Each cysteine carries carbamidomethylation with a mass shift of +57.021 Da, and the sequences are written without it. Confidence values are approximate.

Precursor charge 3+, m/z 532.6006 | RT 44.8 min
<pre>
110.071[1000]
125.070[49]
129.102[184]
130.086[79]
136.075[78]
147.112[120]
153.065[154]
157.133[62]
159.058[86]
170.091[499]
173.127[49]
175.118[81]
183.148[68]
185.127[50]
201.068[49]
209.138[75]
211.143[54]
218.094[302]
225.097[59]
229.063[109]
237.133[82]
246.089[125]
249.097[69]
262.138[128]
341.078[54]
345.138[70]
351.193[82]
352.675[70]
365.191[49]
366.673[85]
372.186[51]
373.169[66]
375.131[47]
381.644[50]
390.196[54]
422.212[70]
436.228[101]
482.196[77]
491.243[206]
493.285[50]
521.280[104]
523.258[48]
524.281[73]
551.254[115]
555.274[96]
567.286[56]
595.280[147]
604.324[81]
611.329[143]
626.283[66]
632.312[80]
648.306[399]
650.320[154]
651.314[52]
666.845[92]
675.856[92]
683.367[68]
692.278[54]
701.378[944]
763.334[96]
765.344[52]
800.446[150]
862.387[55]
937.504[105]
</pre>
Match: NMEGVQHVPLTQDK
Confidence: 99%
Close rivals: none in contention
Mods: none | Theoretical neutral mass: 1594.7773 Da | Precursor mass error: +1.6 ppm | Backbone bonds with an ion: 10 of 13 | Observed mass: 1594.780 Da | Order taken from the database: N1-M2, G4-Q6
Marked peaks:
- 110.07: imm H
- 701.38: y6
- 218.09: a2
- 491.24: y4
- 129.10: y1-H2O
- 800.45: y7
- 595.28: b11-NH3(2+)
- 611.33: y11(2+)
- 262.14: y2
- 246.09: b2
- 147.11: y1
- 229.06: b2-NH3
- 937.50: y8
- 555.27: int(PLTQD)
- 666.85: y12-H2O(2+)
- 675.86: y12(2+)
- 351.19: y6(2+)
- 237.13: int(HV)
- 604.32: y5
- 130.09: y1-NH3
- 209.14: int(HV-CO)
- 524.28: y9-H2O(2+)
- 345.14: int(TQD)
- 422.21: int(GVQH)
- 183.15: int(PL-CO)
- 683.37: y6-H2O
- 373.17: y3-NH3
- 390.20: y3
- 211.14: int(PL)
- 372.19: y3-H2O
- 365.19: int(VQH)
- 375.13: b3
Probably co-isolated: HSEQIHVDPDNFR/3 at m/z 531.92, with y1 175.12, b2 225.10, y3 436.23, b4 482.20, y4 551.25, y5 648.31, y6 763.33

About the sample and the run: Source species: Sparus aurata. Sample conditions: material: skin mucus; treatment: hypoxia. Peptides were generated by digestion with trypsin. Data acquired on Q Exactive.